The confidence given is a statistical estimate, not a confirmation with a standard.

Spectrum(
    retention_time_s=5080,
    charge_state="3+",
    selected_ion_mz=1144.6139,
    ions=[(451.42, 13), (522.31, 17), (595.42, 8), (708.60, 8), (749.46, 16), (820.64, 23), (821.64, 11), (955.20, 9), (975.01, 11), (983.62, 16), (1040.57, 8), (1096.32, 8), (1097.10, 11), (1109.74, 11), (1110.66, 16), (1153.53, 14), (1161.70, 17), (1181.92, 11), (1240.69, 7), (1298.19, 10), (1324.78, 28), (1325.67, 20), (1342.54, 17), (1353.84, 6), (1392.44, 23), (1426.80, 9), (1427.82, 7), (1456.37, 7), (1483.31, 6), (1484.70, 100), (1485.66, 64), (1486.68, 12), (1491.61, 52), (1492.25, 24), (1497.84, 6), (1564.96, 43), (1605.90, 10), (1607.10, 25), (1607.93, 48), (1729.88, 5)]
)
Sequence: (itraq8)-EGILSDEIYC(cam)PPETAVLLGSYAVQAK(itraq8)
Confidence: 90%
Next best: none found
Intensity explained: 70%
Cleavages seen: 13 of 25
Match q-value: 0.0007
From protein: Ezrin (Ezr, P31977)
Protein positions: 108-133
Order not shown by the fragments: E1-I8, P11-T14, A15-V16, V23-Q24
Fragment matches: {"y1": 451.42, "y2": 522.31, "y4": 749.46, "y5": 820.64, "y5+i": 821.64, "b14²⁺": 955.20, "y16²⁺": 975.01, "y6": 983.62, "y8-H2O": 1109.74, "y8-NH3": 1110.66, "b18²⁺": 1153.53, "b8": 1161.70, "b19²⁺": 1181.92, "y9": 1240.69, "b9": 1324.78, "b9+i": 1325.67, "b22²⁺": 1342.54, "y10": 1353.84, "b10": 1484.70, "b10+i": 1485.66, "b25²⁺": 1491.61, "y13-NH3": 1607.93}

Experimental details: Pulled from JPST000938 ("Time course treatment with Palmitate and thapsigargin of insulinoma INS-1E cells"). This sample is of Rattus rattus origin. Sample conditions: material: INS-1E insulinoma cells; strain: INS-1E. The protein sample was treated with trypsin for digestion. Spectra were recorded on LTQ Orbitrap Velos using CID fragmentation. MS2 resolution: low (0.5 m/z tolerance).